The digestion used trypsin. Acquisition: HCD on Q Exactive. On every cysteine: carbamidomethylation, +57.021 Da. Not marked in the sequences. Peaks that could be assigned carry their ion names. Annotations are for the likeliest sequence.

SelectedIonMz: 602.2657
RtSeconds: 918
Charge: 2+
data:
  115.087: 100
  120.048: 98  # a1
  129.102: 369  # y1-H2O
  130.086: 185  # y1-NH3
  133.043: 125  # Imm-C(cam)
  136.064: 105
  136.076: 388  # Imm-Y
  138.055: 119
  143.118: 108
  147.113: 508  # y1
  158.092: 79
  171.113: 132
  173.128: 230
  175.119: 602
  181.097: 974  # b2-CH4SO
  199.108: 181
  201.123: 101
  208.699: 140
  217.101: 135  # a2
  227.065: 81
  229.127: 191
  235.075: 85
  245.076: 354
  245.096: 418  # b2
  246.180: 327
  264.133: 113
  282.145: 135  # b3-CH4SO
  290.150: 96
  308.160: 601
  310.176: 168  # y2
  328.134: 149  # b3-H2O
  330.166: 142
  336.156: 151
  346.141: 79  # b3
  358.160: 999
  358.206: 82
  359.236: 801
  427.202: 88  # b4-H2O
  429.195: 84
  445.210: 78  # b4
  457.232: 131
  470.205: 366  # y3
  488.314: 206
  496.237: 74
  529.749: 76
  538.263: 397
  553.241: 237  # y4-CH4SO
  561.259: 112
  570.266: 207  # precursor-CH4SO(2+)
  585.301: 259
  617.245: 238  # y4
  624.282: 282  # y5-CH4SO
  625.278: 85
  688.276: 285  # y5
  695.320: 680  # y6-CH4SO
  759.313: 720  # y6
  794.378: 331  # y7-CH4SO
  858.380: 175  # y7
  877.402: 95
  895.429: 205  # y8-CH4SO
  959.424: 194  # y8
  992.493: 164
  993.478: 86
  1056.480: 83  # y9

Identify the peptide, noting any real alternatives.
M[Oxidation]PTVAAM[Oxidation]CYK, probability 0.99

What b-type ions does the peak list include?
b2, b3 and b4.

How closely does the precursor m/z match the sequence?
The theoretical m/z is 602.2640, which gives an error of +2.9 ppm.

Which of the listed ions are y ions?
y1, y2, y3, y4, y5, y6, y7, y8 and y9.